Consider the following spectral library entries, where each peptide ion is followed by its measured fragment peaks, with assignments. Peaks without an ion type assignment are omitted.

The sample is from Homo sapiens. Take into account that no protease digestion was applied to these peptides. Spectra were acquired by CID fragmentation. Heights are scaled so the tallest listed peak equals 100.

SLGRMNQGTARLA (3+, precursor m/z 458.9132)
587.809 100.0 y11²⁺
578.804 65.8 y11-H2O²⁺
452.911 64.8 prec-H2O³⁺
173.129 25.3 a2
394.198 15.2 b7²⁺
201.123 11.7 b2
385.684 10.4 b7-NH3²⁺
531.325 8.4 y5
430.278 7.2 y4
422.710 5.6 b8²⁺
414.198 4.8 b8-NH3²⁺
349.701 4.2 y7-H2O²⁺
570.337 4.0 y6-H2O
385.193 3.8 b7-H2O²⁺
659.331 3.4 b6
473.231 3.1 b9²⁺
406.724 2.8 y8-H2O²⁺
413.704 2.3 b8-H2O²⁺
358.707 2.3 y7²⁺
359.239 2.0 y3
464.229 1.7 b9-H2O²⁺
586.797 1.4 b11²⁺
559.300 1.4 y10²⁺
285.673 1.4 y6-H2O²⁺
429.905 1.2 y12³⁺
414.246 1.2 b4
Posterior probability: 99%

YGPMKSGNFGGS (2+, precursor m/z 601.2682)
491.226 100.0 y10²⁺
592.263 28.9 prec-H2O²⁺
753.354 12.2 y8
982.444 11.8 b9
519.738 11.7 y11²⁺
625.258 9.2 y7
482.222 8.8 y10-H2O²⁺
835.377 8.6 b8
577.279 7.7 b5
449.186 6.7 b4
548.745 6.5 b11²⁺
540.235 6.2 b11-NH3²⁺
367.161 6.1 y4
981.437 4.7 y10
1039.460 4.6 b10
421.189 3.8 a4
539.745 3.5 b11-H2O²⁺
511.728 3.4 b10-NH3²⁺
357.194 3.1 internal PMK
884.398 3.1 y9
1038.471 3.0 y11
510.734 3.0 y11-H2O²⁺
664.306 2.9 b6
318.145 2.7 b3
414.214 2.7 internal GPMK
721.327 2.6 b7
349.149 2.2 y4-H2O
538.220 1.8 y6
483.214 1.8 b9-NH3²⁺
406.171 1.4 internal SGNF
965.418 1.4 b9-NH3
463.192 1.3 y5-H2O
607.243 1.2 y7-H2O
Posterior probability: 99%

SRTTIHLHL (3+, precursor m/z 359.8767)
473.764 100.0 b8²⁺
260.156 51.1 y4²⁺
446.235 30.7 b4
519.303 29.8 y4
559.318 26.7 b5
382.244 17.5 y3
348.693 16.3 b6²⁺
251.151 14.0 y2-H2O
269.161 11.9 y2
809.466 11.8 b7
354.205 10.5 prec-NH3³⁺
353.871 10.3 prec-H2O³⁺
132.102 8.9 y1
405.236 8.5 b7²⁺
110.071 7.8 Imm-H
428.228 4.9 b4-H2O
316.700 4.3 y5²⁺
388.210 3.8 internal HLH
271.160 3.4 b5-H2O²⁺
464.765 3.3 b8-H2O²⁺
227.115 2.9 b2-NH3
Posterior probability: 99%